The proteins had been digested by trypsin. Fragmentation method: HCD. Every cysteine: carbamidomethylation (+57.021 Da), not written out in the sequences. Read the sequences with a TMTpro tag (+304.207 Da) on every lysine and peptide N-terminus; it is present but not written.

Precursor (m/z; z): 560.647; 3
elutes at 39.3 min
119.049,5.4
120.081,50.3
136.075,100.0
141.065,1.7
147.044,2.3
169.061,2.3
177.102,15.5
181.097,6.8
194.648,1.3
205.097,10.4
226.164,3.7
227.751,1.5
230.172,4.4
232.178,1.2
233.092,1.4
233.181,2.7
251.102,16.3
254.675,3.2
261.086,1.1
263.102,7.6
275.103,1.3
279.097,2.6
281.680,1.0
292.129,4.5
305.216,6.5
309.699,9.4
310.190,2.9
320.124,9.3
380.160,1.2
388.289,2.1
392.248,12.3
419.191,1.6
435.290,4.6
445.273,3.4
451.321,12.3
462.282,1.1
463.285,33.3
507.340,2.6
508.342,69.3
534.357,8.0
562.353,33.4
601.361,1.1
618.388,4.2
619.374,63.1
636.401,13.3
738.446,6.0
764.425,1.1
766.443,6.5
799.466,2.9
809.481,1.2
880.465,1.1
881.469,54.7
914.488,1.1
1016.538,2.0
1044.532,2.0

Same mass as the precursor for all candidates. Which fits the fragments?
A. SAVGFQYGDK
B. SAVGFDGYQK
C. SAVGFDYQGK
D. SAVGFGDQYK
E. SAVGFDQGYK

Selected: C, SAVGFDYQGK.

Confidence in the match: high, 99%
Assignments: immonium F = 120.081; immonium Y = 136.075; internal GF-CO = 177.102; internal GF = 205.097; y1^2+ = 226.164; internal DY-CO = 251.102; y2^2+ = 254.675; internal FD = 263.102; internal DY = 279.097; internal YQ = 292.129; whole tag = 305.216; y3-NH3^2+ = 310.190; internal GFD = 320.124; b1 = 392.248; internal VGFD = 419.191; a2 = 435.290; b2-H2O = 445.273; y1 = 451.321; b2 = 463.285; y2 = 508.342; a3 = 534.357; b3 = 562.353; b4-H2O = 601.361; y3-H2O = 618.388; b4 = 619.374; y3 = 636.401; a5 = 738.446; b5 = 766.443; y4 = 799.466; b6 = 881.469; y5 = 914.488; a7 = 1016.538; b7 = 1044.532